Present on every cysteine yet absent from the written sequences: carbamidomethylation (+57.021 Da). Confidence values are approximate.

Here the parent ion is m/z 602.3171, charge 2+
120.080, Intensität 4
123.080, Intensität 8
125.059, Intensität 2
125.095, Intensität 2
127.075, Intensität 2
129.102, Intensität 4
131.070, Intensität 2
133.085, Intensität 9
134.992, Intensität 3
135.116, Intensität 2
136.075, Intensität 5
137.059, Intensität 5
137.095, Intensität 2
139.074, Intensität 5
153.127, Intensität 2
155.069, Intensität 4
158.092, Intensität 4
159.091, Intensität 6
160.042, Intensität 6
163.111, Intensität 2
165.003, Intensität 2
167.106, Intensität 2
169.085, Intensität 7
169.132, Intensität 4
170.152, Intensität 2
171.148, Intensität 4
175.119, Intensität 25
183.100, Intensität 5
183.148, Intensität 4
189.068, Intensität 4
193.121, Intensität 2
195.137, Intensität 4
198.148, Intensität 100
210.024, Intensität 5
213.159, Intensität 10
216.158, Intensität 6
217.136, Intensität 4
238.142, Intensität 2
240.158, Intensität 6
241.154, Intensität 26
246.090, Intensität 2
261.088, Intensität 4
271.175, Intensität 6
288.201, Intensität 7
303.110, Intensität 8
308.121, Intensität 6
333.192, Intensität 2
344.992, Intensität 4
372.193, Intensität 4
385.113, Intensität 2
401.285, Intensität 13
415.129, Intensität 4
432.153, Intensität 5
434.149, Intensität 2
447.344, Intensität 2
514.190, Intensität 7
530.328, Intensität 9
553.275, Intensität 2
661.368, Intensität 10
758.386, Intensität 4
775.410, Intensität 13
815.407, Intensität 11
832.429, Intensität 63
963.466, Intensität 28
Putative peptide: [Formyl]-VIMGNMELLR
Conf.: fairly high
Formula: C51H90N14O15S2 | Calculated monoisotopic mass: 1202.6152 Da | Mass error: +3.7 ppm | Intensity explained: 49% | Neutral mass: 1202.620 Da | Residues whose order the peaks leave open: V1-I2
Annotated peaks: y7 at 832.429; y8 at 963.466; b2 at 241.154; y1 at 175.119; y6 at 775.410; y3 at 401.285; y7-NH3 at 815.407; a2 at 213.159; y5 at 661.368; y4 at 530.328; internal MGN at 303.110; y2 at 288.201; y2-NH3 at 271.175; internal GNME at 432.153; b3 at 372.193; internal ME at 261.088; y1-NH3 at 158.092; y6-NH3 at 758.386; internal MG at 189.068; internal NM at 246.090; internal MGNM at 434.149

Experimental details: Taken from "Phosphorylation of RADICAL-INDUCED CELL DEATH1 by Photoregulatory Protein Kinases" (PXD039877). The sample was prepared from Arabidopsis thaliana. The study asks which kinases phosphorylate the plant transcriptional co-regulator RCD1 and where. Recombinant GST-RCD1 was phosphorylated in vitro by each of four photoregulatory protein kinases (PPK1-4) or left without kinase, and phosphopeptides were mapped by LC-MS/MS; an in vivo immunoprecipitate of RCD1 from Arabidopsis was also analysed. In vitro kinase assay with GST-RCD1 and GST-PPKs; SDS-PAGE, in-gel trypsin digestion, TiO2 phosphopeptide enrichment. Recorded for this sample: material: recombinant GST-RCD1 protein; treatment: in vitro kinase assay with GST-PPK1; extract: TiO2 phosphopeptide enrichment. Proteins were proteolysed with trypsin. Fragmentation by HCD; spectra measured on Q Exactive HF.